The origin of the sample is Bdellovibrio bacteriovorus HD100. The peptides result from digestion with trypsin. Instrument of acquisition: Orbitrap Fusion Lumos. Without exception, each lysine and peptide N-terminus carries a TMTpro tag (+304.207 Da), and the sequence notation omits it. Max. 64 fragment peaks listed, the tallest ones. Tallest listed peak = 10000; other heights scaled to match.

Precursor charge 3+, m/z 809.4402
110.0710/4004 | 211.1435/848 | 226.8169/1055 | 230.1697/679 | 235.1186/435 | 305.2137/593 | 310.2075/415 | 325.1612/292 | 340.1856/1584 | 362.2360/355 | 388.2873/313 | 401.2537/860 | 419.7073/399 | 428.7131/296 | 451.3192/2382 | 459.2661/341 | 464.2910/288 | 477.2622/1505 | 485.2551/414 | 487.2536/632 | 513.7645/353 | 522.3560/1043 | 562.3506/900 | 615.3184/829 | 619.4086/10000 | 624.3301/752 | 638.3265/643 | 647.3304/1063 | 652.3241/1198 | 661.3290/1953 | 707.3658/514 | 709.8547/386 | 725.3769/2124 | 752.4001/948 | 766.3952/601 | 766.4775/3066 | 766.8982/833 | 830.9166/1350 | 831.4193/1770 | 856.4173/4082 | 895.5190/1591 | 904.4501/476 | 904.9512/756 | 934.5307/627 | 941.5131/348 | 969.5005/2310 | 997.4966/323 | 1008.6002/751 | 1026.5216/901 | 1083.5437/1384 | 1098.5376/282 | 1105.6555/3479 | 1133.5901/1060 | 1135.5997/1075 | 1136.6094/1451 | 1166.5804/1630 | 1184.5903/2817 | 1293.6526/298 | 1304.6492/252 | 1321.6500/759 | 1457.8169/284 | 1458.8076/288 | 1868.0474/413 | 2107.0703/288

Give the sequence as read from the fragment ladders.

Given a precursor m/z of 809.4402 and a charge of 3+, the neutral mass equals 2425.299 Da.

The y series is read from the C-terminus and starts from water plus a proton (19.018):
y1 451.3192: +432.3014 = K(+304.21)
y2 522.3560: +71.0368 = A
y3 619.4086: +97.0526 = P
y4 766.4775: +147.0689 = F
y5 895.5190: +129.0415 = E
y6 1008.6002: +113.0812 = L/I
y7 1105.6555: +97.0553 = P
y? 1457.8169: +352.1614 = residues not identified by this step
Interval from the last y ion to the full peptide (MH+): 968.49 = residues not identified by this step

Reading the b ions from the N-terminus, with a proton (1.007) as the start:
b1 362.2360: +361.2287 = G with the terminal +304.21
b2 477.2622: +115.0262 = D
b3 624.3301: +147.0679 = F
b4 725.3769: +101.0468 = T
b5 856.4173: +131.0404 = M
b6 969.5005: +113.0832 = L/I
b7 1026.5216: +57.0211 = G
b8 1083.5437: +57.0221 = G
b9 1184.5903: +101.0466 = T
b10 1321.6500: +137.0597 = H

The spectrum matches GDFTMIGGTHPIEFPAK, whose calculated mass is 2425.296 Da. Note that the steps do not separate L from I.

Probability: 0.99
Labelled peaks: 619.4086 = y_3 | 856.4173 = b_5 | 110.0710 = imm(H) | 1105.6555 = y_7 | 766.4775 = y_4 | 1184.5903 = b_9 | 451.3192 = y_1 | 969.5005 = b_6 | 725.3769 = b_4 | 661.3290 = b_10(2+) | 831.4193 = b_13(2+)+i | 1166.5804 = b_9-H2O | 895.5190 = y_5 | 340.1856 = PIE internal | 477.2622 = b_2 | 1083.5437 = b_8 | 830.9166 = b_13(2+) | 652.3241 = b_10-H2O(2+) | 522.3560 = y_2 | 1026.5216 = b_7 | 211.1435 = PI internal | 766.8982 = b_12(2+)+i | 1321.6500 = b_10 | 904.9512 = b_14(2+)+i | 624.3301 = b_3 | 1008.6002 = y_6 | 487.2536 = PIEF internal | 766.3952 = b_12(2+) | 305.2137 = intact tag | 707.3658 = b_4-H2O | 904.4501 = b_14(2+) | 235.1186 = HP internal | 310.2075 = y_3(2+) | 709.8547 = b_11(2+) | 362.2360 = b_1 | 1293.6526 = a_10 | 1458.8076 = y_11+i | 1457.8169 = y_11